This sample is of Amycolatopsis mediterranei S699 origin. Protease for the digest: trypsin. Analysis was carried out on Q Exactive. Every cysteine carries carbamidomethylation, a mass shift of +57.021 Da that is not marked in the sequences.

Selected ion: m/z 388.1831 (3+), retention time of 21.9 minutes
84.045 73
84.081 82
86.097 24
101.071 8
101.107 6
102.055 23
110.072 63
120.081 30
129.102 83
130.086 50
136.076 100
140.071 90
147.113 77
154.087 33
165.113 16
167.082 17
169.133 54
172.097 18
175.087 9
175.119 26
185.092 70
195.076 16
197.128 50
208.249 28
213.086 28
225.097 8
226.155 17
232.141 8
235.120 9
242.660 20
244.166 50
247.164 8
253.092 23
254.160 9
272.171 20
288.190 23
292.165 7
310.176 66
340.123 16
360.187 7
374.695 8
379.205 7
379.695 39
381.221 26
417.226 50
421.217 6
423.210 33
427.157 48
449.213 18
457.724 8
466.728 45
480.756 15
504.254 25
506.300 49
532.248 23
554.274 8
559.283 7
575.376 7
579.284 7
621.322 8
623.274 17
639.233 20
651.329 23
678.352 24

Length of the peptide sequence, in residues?
It has 10 residues.

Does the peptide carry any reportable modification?
No modifications to list.

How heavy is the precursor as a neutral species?
1161.527 Da; that is (m/z − 1.00728) times 3.

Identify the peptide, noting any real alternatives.
ETSSHDPVYK
Posterior probability: 99%
Not ruled out: nothing close

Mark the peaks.
147.113 y1; 310.176 y2; 506.300 y4; 621.322 y5; 379.695 y6 2+; 423.210 y7 2+; 466.728 y8 2+; 129.102 y1-H2O; 130.086 y1-NH3; 292.165 y2-H2O; 457.724 y8-H2O 2+; 213.086 b2-H2O; 639.233 b6-H2O; 102.055 a1; 340.123 internal SHD; 427.157 internal SSHD; 449.213 internal HDPV; 84.045 immonium E-H2O; 84.081 immonium K-NH3; 101.107 immonium K; 110.072 immonium H; 136.076 immonium Y

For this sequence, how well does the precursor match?
Error in ppm: -2.4 (calculated m/z 388.1840).

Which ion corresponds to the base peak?
At m/z 136.076 the ion is immonium Y, which denotes the immonium ion of tyrosine.